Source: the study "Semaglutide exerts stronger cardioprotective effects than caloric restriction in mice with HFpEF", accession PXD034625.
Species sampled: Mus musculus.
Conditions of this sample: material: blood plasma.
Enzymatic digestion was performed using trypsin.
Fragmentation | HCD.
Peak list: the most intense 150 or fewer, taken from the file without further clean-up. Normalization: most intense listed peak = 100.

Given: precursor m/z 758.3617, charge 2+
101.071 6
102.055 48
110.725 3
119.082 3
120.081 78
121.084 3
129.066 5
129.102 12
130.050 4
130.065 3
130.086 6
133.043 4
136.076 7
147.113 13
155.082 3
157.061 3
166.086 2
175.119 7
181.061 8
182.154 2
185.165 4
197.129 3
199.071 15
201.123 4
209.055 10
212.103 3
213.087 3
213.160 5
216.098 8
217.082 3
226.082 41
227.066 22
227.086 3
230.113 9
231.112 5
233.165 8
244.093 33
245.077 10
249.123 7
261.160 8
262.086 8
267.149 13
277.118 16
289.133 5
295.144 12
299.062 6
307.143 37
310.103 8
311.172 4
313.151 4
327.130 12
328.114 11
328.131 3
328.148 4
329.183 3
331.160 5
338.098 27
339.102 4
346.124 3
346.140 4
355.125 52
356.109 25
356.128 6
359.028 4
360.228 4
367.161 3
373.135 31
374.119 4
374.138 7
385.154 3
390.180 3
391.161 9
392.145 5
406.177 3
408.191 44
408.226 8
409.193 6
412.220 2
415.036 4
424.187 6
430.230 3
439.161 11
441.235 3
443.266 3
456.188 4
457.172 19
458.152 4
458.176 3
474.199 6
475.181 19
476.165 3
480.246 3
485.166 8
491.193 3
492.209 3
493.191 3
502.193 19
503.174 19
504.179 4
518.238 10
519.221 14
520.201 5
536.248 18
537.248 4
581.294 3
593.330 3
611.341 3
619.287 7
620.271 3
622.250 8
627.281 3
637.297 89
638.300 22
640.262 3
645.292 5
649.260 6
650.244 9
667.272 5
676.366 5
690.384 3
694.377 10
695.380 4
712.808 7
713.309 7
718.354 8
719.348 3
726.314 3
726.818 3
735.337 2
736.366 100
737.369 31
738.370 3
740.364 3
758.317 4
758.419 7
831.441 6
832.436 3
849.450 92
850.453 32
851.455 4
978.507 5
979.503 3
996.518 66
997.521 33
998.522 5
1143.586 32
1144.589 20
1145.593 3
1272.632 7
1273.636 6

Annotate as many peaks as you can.
| m/z | ion |
|---|---|
| 101.071 | immonium Q |
| 102.055 | a1 |
| 120.081 | immonium F |
| 121.084 | immonium F 13C |
| 129.102 | y1-H2O |
| 130.086 | y1-NH3 |
| 133.043 | immonium C(cam) |
| 147.113 | y1 |
| 185.165 | internal IV-CO |
| 201.123 | internal VT |
| 212.103 | internal TQ-H2O |
| 213.160 | internal IV |
| 216.098 | a2 |
| 226.082 | b2-H2O |
| 227.066 | b2-NH3 |
| 227.086 | b2-H2O 13C |
| 230.113 | internal TQ |
| 233.165 | internal FI-CO |
| 244.093 | b2 |
| 249.123 | internal EF-CO |
| 261.160 | internal FI |
| 262.086 | internal TC(+57.02) |
| 267.149 | internal FF-CO |
| 277.118 | internal EF |
| 289.133 | y2-H2O |
| 295.144 | internal FF |
| 307.143 | y2 |
| 311.172 | internal VTQ-H2O |
| 313.151 | internal TQT-H2O |
| 329.183 | internal VTQ |
| 331.160 | internal TQT |
| 355.125 | b3-H2O |
| 356.109 | b3-NH3 |
| 356.128 | b3-H2O 13C |
| 360.228 | internal FIV |
| 373.135 | b3 |
| 374.138 | b3 13C |
| 390.180 | y3-H2O |
| 391.161 | y3-NH3 |
| 406.177 | internal EFF-H2O |
| 408.191 | y3 |
| 408.226 | internal FFI |
| 409.193 | y3 13C |
| 424.187 | internal EFF |
| 430.230 | internal VTQT |
| 491.193 | internal TQTC(+57.02) |
| 492.209 | a4 |
| 502.193 | b4-H2O |
| 503.174 | b4-NH3 |
| 504.179 | b4-NH3 13C |
| 518.238 | y4-H2O |
| 519.221 | y4-NH3 |
| 520.201 | b4 |
| 536.248 | y4 |
| 537.248 | y4 13C |
| 619.287 | y5-H2O |
| 620.271 | y5-NH3 |
| 637.297 | y5 |
| 638.300 | y5 13C |
| 649.260 | b5-H2O |
| 650.244 | b5-NH3 |
| 667.272 | b5 |
| 718.354 | y6-H2O |
| 736.366 | y6 |
| 737.369 | y6 13C |
| 738.370 | y6 13C2 |
| 831.441 | y7-H2O |
| 849.450 | y7 |
| 850.453 | y7 13C |
| 851.455 | y7 13C2 |
| 978.507 | y8-H2O |
| 979.503 | y8-H2O 13C |
| 996.518 | y8 |
| 997.521 | y8 13C |
| 998.522 | y8 13C2 |
| 1143.586 | y9 |
| 1144.589 | y9 13C |
| 1145.593 | y9 13C2 |
| 1272.632 | y10 |
| 1273.636 | y10 13C |

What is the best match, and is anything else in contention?
ENEFFIVTQTC(+57.02)K, secure

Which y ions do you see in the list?
y1, y2, y3, y4, y5, y6, y7, y8, y9 and y10.

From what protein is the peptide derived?
Kininogen-1 (Kng1, O08677), residues 115 to 126.

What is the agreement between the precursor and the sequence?
The calculated m/z comes out at 758.3610, for an error of +0.9 ppm.

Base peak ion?
m/z: 736.366 | Ion: y6 | Description: the last 6 residues (VTQTCK), charge 1+